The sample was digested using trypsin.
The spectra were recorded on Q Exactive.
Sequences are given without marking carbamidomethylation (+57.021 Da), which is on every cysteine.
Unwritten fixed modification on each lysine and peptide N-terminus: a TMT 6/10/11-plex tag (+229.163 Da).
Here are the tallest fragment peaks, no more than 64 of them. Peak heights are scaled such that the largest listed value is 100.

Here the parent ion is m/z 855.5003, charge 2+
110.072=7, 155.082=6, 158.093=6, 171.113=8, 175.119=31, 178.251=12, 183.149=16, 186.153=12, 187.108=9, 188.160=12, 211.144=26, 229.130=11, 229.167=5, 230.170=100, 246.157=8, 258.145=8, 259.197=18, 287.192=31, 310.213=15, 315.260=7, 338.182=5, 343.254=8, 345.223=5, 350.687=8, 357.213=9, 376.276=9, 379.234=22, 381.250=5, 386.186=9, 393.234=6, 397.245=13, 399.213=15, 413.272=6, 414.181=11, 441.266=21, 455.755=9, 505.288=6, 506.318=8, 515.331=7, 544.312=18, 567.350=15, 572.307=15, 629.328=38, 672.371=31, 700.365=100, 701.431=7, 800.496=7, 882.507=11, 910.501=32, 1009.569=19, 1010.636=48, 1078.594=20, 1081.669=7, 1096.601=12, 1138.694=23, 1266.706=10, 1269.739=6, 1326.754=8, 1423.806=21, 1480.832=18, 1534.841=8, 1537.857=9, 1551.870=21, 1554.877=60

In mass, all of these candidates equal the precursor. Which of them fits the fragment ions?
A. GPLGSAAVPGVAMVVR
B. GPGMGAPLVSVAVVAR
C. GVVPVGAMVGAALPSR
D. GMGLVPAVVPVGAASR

B, GPGMGAPLVSVAVVAR.

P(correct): 99%
Fragment annotation:
230.170: tag ion
700.365: b6
1010.636: y10
629.328: b5
910.501: b8
672.371: a6
175.119: y1
287.192: b1
211.144: int. PL
1138.694: y12
1423.806: y15
441.266: b3
1078.594: b10-H2O
1009.569: b9
544.312: a4
259.197: a1
183.149: int. PL-CO
572.307: b4
567.350: int. PLVSVA
310.213: int. PLV
397.245: int. PLVS
1096.601: b10
882.507: a8
229.130: y2-NH3
414.181: int. PGMGA
1266.706: b12
187.108: int. VS
357.213: int. VSVA
258.145: int. SVA
171.113: int. VA
246.157: y2
1326.754: y14
515.331: y5
800.496: y8
1081.669: y11
701.431: y7
155.082: int. PG
413.272: a3
158.093: y1-NH3
1269.739: y13
381.250: int. APLV
345.223: y3